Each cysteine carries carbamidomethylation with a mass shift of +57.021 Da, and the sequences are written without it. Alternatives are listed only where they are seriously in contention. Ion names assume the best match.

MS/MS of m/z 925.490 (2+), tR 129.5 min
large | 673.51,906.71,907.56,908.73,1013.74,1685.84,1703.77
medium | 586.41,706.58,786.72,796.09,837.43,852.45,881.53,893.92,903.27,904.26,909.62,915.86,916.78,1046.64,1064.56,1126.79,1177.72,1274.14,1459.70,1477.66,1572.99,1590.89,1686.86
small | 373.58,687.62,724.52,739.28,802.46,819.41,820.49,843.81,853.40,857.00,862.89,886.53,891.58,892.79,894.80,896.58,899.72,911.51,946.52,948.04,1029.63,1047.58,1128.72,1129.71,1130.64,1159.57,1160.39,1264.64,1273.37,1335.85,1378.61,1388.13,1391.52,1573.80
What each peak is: {"586.41": "y5", "673.51": "y6", "786.72": "y7", "819.41": "b7-H2O", "820.49": "b7-NH3", "837.43": "b7", "899.72": "y8", "1013.74": "y9", "1046.64": "b9-H2O", "1064.56": "b9", "1126.79": "y10", "1159.57": "b10-H2O", "1177.72": "b10", "1264.64": "b11", "1378.61": "b12", "1459.70": "b13-H2O", "1477.66": "b13", "1572.99": "b14-H2O", "1590.89": "b14", "1685.84": "b15-H2O", "1686.86": "b15-H2O M+1", "1703.77": "b15"}
Assignment: EDSMNFINLLSNVLIK 99%
Modifications: none; Molecular formula: C82H136N20O26S; Calculated mass: 1848.9655 Da; Matched intensity: 55%; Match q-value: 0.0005; Observed mass: 1848.965 Da

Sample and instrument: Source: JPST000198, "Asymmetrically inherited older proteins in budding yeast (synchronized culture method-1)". Sample organism: Saccharomyces cerevisiae. The sample: material: mother cells; treatment: alpha-factor synchronization; time: one cell cycle after G1 release; fraction: fraction 2. Proteolytic enzyme: trypsin. The mass spectrometer was LTQ Orbitrap. Fragment m/z values are accurate only to about 0.5.